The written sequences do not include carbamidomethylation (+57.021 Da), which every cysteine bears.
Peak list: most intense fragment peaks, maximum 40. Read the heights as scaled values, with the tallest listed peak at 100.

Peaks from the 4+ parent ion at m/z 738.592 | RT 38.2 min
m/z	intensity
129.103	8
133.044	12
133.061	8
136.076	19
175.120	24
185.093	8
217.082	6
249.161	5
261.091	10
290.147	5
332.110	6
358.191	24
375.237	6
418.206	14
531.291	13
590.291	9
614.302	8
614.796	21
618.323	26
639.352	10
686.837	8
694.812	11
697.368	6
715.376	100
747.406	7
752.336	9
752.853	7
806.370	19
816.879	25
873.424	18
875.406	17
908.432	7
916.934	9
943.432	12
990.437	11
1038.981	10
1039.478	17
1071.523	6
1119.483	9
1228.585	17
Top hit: LYEREDHKGLMMELSEDCPSIQDR - 99%
Modified residues: only the fixed ones; Elemental formula: C122H195N35O44S3; Theoretical neutral mass: 2950.3259 Da; Share of listed intensity explained: 79%; Protein: Gamma-crystallin C (CRYGC, P07315); Protein's organism: Homo sapiens; Order taken from the database: L1-D6, G9-M11, M12-E13
Peaks accounted for:
715.376 → y6
618.323 → y5
816.879 → b13^2
358.191 → y6^2
175.120 → y1
136.076 → imm Y
806.370 → b6
873.424 → b14^2
875.406 → y7
1039.478 → b17^2+i
418.206 → y3
531.291 → y4
133.044 → imm C(cam)
943.432 → b7
990.437 → y8
261.091 → int ME
1038.981 → b17^2
1119.483 → y9
916.934 → b15^2
686.837 → b11^2
185.093 → int PS
908.432 → b15-NH3^2
217.082 → int SE
697.368 → y6-H2O
1071.523 → b8
332.110 → int SED
290.147 → y2
249.161 → a2

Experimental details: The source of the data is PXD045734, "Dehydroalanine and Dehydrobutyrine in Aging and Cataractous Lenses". In terms of species, the sample is from Homo sapiens. Proteins were proteolysed with trypsin. How were the spectra acquired? On Q Exactive, using HCD.